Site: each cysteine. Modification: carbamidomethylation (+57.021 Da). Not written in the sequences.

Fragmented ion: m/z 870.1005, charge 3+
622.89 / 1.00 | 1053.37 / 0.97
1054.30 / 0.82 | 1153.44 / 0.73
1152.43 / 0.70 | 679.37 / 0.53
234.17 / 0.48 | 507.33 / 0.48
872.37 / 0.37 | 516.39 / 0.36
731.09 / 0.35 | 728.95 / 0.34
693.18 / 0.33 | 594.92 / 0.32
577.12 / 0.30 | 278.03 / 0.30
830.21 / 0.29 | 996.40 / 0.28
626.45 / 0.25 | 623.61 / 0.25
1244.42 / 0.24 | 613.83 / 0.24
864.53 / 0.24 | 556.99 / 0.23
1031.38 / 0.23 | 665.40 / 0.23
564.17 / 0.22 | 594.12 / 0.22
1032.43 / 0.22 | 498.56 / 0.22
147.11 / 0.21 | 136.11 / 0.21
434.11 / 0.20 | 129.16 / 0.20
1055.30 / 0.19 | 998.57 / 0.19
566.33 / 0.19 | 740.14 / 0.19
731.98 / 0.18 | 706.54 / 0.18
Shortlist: {"NYRPAEVNSVGGLVVGSTDESKDSK": "99%"}
PTMs: none; Elemental formula: C109H178N32O42; Residues whose order the peaks leave open: N1-Y2, P4-E6, N8-S9, S17-D19, S21-D23
Matched peaks:
622.89 / 1.00 b12^2 | 1053.37 / 0.97 y10
1054.30 / 0.82 y10 iso1 | 1153.44 / 0.73 unassigned
1152.43 / 0.70 y11 | 679.37 / 0.53 b13^2
234.17 / 0.48 y2 | 507.33 / 0.48 unassigned
872.37 / 0.37 unassigned | 516.39 / 0.36 b9^2
731.09 / 0.35 b6 | 728.95 / 0.34 b14^2
693.18 / 0.33 y6 | 594.92 / 0.32 unassigned
577.12 / 0.30 unassigned | 278.03 / 0.30 b2
830.21 / 0.29 b7 | 996.40 / 0.28 y9
626.45 / 0.25 y12^2 | 623.61 / 0.25 unassigned
1244.42 / 0.24 b12 | 613.83 / 0.24 b12-H2O^2
864.53 / 0.24 unassigned | 556.99 / 0.23 unassigned
1031.38 / 0.23 b9 | 665.40 / 0.23 unassigned
564.17 / 0.22 y5 | 594.12 / 0.22 b11^2
1032.43 / 0.22 unassigned | 498.56 / 0.22 y9^2
147.11 / 0.21 y1 | 136.11 / 0.21 Y immonium
434.11 / 0.20 b3 | 129.16 / 0.20 unassigned
1055.30 / 0.19 unassigned | 998.57 / 0.19 unassigned
566.33 / 0.19 unassigned | 740.14 / 0.19 y15^2
731.98 / 0.18 b6 iso1 | 706.54 / 0.18 unassigned

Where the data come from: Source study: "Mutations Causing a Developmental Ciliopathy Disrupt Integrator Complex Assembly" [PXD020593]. The study covers Drosophila melanogaster and Homo sapiens. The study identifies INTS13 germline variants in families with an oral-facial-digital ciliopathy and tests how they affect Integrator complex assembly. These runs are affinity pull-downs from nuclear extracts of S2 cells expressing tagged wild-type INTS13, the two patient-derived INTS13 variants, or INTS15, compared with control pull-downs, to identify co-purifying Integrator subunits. The sample was digested using trypsin. Data acquired on Orbitrap Fusion. Fragment masses are of low resolution, good to about 0.5 m/z.